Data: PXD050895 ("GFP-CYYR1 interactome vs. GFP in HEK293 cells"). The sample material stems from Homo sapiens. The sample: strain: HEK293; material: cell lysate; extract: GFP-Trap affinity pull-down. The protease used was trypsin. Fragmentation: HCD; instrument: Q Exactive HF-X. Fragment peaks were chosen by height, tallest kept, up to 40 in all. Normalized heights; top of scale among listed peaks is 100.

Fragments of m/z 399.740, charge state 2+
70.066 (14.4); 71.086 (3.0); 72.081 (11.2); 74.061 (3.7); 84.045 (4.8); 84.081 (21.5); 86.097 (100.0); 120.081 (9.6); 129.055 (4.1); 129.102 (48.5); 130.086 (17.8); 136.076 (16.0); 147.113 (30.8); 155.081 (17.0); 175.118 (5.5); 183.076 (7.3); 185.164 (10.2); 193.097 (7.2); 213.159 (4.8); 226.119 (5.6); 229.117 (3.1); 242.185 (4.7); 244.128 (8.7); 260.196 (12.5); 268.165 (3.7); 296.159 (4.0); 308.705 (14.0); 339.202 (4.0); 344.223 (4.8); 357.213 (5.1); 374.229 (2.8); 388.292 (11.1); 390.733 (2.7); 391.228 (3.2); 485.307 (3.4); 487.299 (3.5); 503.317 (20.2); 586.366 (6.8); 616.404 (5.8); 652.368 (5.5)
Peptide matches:
  (pyro)-QALDKLK (confidence 99%)
Modifications: cyclisation to pyroglutamate on the N-terminus; Cleavages seen: 6 of 6; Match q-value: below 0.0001; Protein: Cysteine and histidine-rich domain-containing protein 1 (CHORDC1, Q9UHD1); Organism: Homo sapiens; Measured neutral mass: 797.465 Da
Explained peaks:
- a1, 84.045
- K-17 immonium, 84.081
- L/I immonium, 86.097
- y1-18, 129.102
- y1-17, 130.086
- y1, 147.113
- a2, 155.081
- b2, 183.076
- internal-LD, 229.117
- y2-18, 242.185
- internal-DK, 244.128
- y2, 260.196
- a3, 268.165
- b3, 296.159
- y5^2, 308.705
- y6^2, 344.223
- internal-LDK, 357.213
- y3, 388.292
- p-18^2, 390.733
- p-17^2, 391.228
- y4-18, 485.307
- y4, 503.317
- y5, 616.404
- b6, 652.368